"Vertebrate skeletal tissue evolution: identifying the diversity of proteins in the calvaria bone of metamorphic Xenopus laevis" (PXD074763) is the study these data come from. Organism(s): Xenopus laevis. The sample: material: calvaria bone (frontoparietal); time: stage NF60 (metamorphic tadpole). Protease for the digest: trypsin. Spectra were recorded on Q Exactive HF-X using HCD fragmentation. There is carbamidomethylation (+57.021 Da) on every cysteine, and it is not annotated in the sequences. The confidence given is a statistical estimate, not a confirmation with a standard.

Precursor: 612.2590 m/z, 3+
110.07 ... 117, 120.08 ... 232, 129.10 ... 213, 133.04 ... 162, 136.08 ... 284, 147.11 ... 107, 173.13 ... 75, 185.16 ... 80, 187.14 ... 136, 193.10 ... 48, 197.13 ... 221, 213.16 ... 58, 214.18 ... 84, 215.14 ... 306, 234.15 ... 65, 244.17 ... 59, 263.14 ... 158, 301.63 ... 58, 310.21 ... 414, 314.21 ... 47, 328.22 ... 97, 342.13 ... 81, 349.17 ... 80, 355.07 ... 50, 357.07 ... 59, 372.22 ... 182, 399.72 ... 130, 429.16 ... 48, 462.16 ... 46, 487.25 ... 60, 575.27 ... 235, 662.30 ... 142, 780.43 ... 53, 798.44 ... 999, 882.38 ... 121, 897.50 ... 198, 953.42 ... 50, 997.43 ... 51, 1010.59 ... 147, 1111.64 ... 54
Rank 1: ITDNMFCAGYSPEDSK
Confidence in the match: 99%
Modifications: only the fixed ones | Explained intensity: 44% | Cleavages seen: 8 of 15 | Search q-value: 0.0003 | Precursor neutral mass: 1833.755 Da | Order not shown by the fragments: I1-T2, D3-C7, G9-Y10, P12-E13
Ion assignments: 120.08: Imm-F, 129.10: y1-H2O, 133.04: Imm-C(cam), 136.08: Imm-Y, 147.11: y1, 187.14: a2, 197.13: b2-H2O, 215.14: b2, 234.15: y2, 342.13: int. PED, 349.17: y3, 429.16: int. SPED, 462.16: int. TDNM, 575.27: y5, 662.30: y6, 882.38: y8, 953.42: y9